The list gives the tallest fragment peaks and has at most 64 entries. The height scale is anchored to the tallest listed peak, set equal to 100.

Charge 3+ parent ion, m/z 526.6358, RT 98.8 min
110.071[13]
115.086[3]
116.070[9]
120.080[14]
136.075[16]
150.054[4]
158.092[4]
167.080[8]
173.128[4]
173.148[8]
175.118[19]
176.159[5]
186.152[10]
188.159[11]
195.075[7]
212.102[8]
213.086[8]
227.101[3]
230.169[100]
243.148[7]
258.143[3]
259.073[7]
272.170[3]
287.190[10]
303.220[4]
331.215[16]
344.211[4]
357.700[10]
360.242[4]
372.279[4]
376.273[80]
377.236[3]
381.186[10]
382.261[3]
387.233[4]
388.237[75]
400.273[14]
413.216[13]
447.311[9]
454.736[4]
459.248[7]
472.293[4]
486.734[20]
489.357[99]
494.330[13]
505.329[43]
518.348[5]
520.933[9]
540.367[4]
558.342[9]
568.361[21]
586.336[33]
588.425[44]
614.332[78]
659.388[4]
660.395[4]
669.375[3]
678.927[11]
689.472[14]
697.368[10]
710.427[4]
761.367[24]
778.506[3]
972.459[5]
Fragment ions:
mz,ion
376.273,y1 +K[TMT6plex]
489.357,y2 +L
588.425,y3 +V
689.472,y4 +T
331.215,b1 +[TMT6plex]-T
388.237,b2 +G
614.332,b4 +PE
761.367,b5 +M[Oxidation]
697.368,b5-CH4SO
972.459,b7-H2O
303.220,a1
360.242,a2
586.336,a4
227.101,int PE
230.169,whole tag
Best match: [TMT6plex]-TGPEM[Oxidation]QTVLK[TMT6plex] [very high, 99%]
Formula: C63[13C]8H122N14[15N]2O21S | Monoisotopic mass: 1576.8900 Da | Mass error: -2.8 ppm | Explained intensity: 58% | Bonds covered: 8 of 9 | Observed mass: 1576.886 Da | Residues whose order the peaks leave open: P3-E4

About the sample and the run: Organisms in this study: Mus musculus and Rattus norvegicus. Proteolysis was carried out with trypsin. Spectra from Q Exactive HF.